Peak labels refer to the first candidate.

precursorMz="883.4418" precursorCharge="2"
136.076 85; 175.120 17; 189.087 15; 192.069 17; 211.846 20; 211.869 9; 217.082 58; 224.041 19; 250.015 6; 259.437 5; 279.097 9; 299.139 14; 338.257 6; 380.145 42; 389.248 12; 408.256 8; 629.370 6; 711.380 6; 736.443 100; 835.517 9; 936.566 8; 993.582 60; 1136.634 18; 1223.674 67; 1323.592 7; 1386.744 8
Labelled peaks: 175.12 y1 | 389.25 y3 | 736.44 y6 | 835.52 y7 | 936.57 y8 | 993.58 y9 | 1136.63 y10 | 1223.67 y11 | 1386.74 y12 | 217.08 b2 | 380.15 b3 | 189.09 a2 | 136.08 imm. Y
Match: SEYYSE(me)GTVPLHTLR (0.90)
Theoretical neutral mass: 1764.8683 Da | Bond coverage: 10 of 14 | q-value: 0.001 | Protein: Small ribosomal subunit protein uS3 (rpsC, P21465) | Residues whose order the peaks leave open: S1-E2, P10-H12, T13-L14

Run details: Biological source: Bacillus subtilis subsp. subtilis str. 168. The sample: strain: 168. The proteins were cleaved with trypsin. Acquisition instrument: Q Exactive.